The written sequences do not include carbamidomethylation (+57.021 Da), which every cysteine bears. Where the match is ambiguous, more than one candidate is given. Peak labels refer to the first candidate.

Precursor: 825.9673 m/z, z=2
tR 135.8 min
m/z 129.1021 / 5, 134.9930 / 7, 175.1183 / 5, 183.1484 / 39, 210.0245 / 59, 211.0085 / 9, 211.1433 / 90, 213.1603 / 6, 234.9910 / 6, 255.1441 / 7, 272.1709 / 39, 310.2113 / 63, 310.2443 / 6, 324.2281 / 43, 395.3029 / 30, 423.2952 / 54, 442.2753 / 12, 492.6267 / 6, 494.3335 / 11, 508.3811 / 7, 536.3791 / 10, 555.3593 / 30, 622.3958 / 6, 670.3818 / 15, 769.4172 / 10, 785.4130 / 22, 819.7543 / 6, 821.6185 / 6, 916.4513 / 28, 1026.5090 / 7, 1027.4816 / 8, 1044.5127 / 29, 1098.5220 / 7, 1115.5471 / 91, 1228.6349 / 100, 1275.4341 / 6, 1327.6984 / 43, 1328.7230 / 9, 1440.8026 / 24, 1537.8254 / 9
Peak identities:
- y(1)+, 175.1183
- y(2)+, 272.1709
- y(4)+, 442.2753
- y(5)+, 555.3593
- y(6)+, 670.3818
- y(7)+, 785.4130
- y(8)+, 916.4513
- y(9)+, 1044.5127
- y(10)+, 1115.5471
- y(11)+, 1228.6349
- y(12)+, 1327.6984
- y(14)+, 1537.8254
- y(14)++, 769.4172
- b(2)+, 211.1433
- b(3)+, 324.2281
- b(4)+, 423.2952
- b(5)+, 536.3791
- y(2)-NH3+, 255.1441
- y(9)-H2O+, 1026.5090
- y(9)-NH3+, 1027.4816
- y(10)-NH3+, 1098.5220
- a(2)+, 183.1484
- a(4)+, 395.3029
- a(5)+, 508.3811
- int(LV), 213.1603
- int(PLV), 310.2113
- int(PLVLA), 494.3335
Possible sequences:
1. IPLVLAQMDDLGIPR - very strong, 99%
Formula: C74H127N19O21S | Backbone bonds with an ion: 13 of 14 | Observed mass: 1649.920 Da | Residues the ladder does not order: G12-I13

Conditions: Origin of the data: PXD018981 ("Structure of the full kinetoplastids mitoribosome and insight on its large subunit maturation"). The study's record names Leishmania tarentolae and Trypanosoma cruzi cruzi. The sample was digested using trypsin. Measured on Q Exactive.